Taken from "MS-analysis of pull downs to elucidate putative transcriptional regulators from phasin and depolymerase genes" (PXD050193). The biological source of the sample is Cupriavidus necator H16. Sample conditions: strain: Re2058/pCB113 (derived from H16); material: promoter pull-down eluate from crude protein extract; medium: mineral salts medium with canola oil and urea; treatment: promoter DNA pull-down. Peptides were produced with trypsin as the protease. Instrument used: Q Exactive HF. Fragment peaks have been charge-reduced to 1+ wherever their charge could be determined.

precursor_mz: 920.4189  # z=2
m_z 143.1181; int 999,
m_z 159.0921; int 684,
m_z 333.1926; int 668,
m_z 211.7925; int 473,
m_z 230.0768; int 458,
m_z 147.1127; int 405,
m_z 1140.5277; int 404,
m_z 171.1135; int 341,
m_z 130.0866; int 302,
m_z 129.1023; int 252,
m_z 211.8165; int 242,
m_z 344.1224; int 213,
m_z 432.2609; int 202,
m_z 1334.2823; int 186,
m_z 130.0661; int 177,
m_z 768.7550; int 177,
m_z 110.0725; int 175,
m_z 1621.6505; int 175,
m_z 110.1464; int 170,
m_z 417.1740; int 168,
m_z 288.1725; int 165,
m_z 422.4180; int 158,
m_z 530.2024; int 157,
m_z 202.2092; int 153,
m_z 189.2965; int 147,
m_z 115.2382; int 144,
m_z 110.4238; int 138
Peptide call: AVNDNWGNGTSEYVWK
Confidence: 0.90
Modified residues: none | Elemental formula: C82H114N22O27 | Calculated monoisotopic mass: 1838.8224 Da | Share of listed intensity explained: 64% | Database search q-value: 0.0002 | Protein: OmpA family protein (H16_A0788, Q0KDI6) | Position in protein: 31-46 | Order not shown by the fragments: A1-V2, N3-W6, G7-Y13
Peak labels:
143.1181	a2
159.0921	immonium W
333.1926	y2
230.0768	internal ND
147.1127	y1
1140.5277	y10
171.1135	b2
130.0866	y1-NH3
129.1023	y1-H2O
344.1224	internal NDN
432.2609	y3
530.2024	internal NDNW